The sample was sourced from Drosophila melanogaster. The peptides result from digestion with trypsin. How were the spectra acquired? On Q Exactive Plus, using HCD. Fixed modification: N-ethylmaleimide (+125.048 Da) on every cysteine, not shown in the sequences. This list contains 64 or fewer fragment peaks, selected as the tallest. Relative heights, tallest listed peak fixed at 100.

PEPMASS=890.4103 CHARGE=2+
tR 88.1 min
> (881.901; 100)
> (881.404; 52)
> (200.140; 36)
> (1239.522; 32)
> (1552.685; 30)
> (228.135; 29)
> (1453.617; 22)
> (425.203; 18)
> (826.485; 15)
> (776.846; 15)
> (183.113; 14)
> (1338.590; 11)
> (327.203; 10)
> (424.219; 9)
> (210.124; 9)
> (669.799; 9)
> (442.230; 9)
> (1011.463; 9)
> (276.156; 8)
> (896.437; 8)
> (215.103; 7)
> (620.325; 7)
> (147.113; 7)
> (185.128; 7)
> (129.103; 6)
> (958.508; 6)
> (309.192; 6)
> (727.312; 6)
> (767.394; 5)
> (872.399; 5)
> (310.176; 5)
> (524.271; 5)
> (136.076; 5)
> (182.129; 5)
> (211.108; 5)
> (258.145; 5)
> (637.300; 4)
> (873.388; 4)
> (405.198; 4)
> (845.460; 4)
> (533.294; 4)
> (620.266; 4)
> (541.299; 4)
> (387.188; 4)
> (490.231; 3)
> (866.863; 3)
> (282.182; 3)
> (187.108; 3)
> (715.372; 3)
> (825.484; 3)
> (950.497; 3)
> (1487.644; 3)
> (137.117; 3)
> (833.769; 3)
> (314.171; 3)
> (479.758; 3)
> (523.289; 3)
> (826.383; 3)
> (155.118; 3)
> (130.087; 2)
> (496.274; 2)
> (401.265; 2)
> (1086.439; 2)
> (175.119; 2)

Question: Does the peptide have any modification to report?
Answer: No reportable modification.

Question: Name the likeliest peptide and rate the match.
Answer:
#1 QVVDVCDEFSKEEK [99%]

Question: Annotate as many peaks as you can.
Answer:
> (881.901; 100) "p-NH3²⁺"
> (881.404; 52) "p-H2O²⁺"
> (200.140; 36) "a2"
> (1239.522; 32) "y9"
> (1552.685; 30) "y12"
> (228.135; 29) "b2"
> (1453.617; 22) "y11"
> (425.203; 18) "b4-NH3"
> (826.485; 15) "unknown"
> (776.846; 15) "y12²⁺"
> (183.113; 14) "unknown"
> (1338.590; 11) "y10"
> (327.203; 10) "b3"
> (424.219; 9) "b4-H2O"
> (210.124; 9) "b2-H2O"
> (669.799; 9) "y10²⁺"
> (442.230; 9) "b4"
> (1011.463; 9) "y8"
> (276.156; 8) "y2"
> (896.437; 8) "y7"
> (215.103; 7) "int. VD"
> (620.325; 7) "y5"
> (147.113; 7) "y1"
> (185.128; 7) "unknown"
> (129.103; 6) "y1-H2O"
> (958.508; 6) "unknown"
> (309.192; 6) "b3-H2O"
> (727.312; 6) "y11²⁺"
> (767.394; 5) "y6"
> (872.399; 5) "unknown"
> (310.176; 5) "b3-NH3"
> (524.271; 5) "b5-NH3"
> (136.076; 5) "unknown"
> (182.129; 5) "unknown"
> (211.108; 5) "b2-NH3"
> (258.145; 5) "y2-H2O"
> (637.300; 4) "unknown"
> (873.388; 4) "unknown"
> (405.198; 4) "y3"
> (845.460; 4) "unknown"
> (533.294; 4) "y4"
> (620.266; 4) "y9²⁺"
> (541.299; 4) "b5"
> (387.188; 4) "y3-H2O"
> (490.231; 3) "unknown"
> (866.863; 3) "unknown"
> (282.182; 3) "unknown"
> (187.108; 3) "int. VD-CO"
> (715.372; 3) "unknown"
> (825.484; 3) "unknown"
> (950.497; 3) "unknown"
> (1487.644; 3) "b12-NH3"
> (137.117; 3) "unknown"
> (833.769; 3) "unknown"
> (314.171; 3) "int. VVD"
> (479.758; 3) "unknown"
> (523.289; 3) "b5-H2O"
> (826.383; 3) "y13²⁺"
> (155.118; 3) "unknown"
> (130.087; 2) "y1-NH3"
> (496.274; 2) "unknown"
> (401.265; 2) "unknown"
> (1086.439; 2) "unknown"
> (175.119; 2) "unknown"

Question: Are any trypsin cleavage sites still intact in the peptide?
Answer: It contains 1, located after K11.

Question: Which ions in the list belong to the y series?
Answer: y1, y2, y3, y4, y5, y6, y7, y8, y9, y10, y11, y12 and y13.

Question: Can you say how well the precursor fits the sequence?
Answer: Taking 890.4089 as the calculated m/z, the error equals +1.6 ppm.